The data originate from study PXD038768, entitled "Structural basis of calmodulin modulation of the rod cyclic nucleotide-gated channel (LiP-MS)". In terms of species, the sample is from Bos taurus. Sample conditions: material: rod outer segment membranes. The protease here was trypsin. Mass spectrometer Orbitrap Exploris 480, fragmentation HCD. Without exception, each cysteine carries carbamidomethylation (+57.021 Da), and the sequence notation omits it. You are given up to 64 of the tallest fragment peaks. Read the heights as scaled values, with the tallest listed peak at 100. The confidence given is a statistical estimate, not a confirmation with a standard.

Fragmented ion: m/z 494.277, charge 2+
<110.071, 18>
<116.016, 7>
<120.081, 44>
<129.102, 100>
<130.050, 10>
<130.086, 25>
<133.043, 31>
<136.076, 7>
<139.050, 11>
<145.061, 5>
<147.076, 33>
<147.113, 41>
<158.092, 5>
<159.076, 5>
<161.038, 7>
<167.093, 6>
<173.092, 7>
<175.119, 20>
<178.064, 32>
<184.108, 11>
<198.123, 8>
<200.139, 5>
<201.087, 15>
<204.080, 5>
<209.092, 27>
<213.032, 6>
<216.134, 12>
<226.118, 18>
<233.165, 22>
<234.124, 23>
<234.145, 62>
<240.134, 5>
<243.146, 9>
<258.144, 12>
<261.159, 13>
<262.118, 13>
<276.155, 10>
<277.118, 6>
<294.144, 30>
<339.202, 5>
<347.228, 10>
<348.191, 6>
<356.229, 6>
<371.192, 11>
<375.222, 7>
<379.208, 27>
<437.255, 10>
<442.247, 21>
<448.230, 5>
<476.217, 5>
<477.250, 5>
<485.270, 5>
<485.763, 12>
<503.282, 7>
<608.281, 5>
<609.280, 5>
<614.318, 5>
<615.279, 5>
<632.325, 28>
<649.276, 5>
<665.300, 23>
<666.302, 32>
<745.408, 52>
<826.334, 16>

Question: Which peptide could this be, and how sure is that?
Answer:
1) NKLEQVEK - 99%

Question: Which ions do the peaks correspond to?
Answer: 129.102 -> y1-H2O | 130.086 -> y1-NH3 | 147.113 -> y1 | 226.118 -> b2-NH3 | 243.146 -> b2 | 258.144 -> y2-H2O | 276.155 -> y2 | 339.202 -> b3-NH3 | 348.191 -> b6-NH3++ | 356.229 -> b3 | 371.192 -> internal-LEQ | 375.222 -> y3 | 437.255 -> y7++ | 485.270 -> b4 | 485.763 -> precursor-NH3++ | 503.282 -> y4 | 614.318 -> y5-H2O | 632.325 -> y5 | 745.408 -> y6

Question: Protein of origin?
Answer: ATP synthase peripheral stalk subunit OSCP, mitochondrial (ATP5PO, P13621), residues 53 to 60; the same sequence is also encoded elsewhere (other genes: 1).

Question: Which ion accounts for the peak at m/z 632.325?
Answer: The peak at m/z 632.325 is assigned to y5, which represents the last 5 residues (EQVEK), charge 1+.

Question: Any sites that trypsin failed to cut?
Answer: Yes: after K2 (1 in all).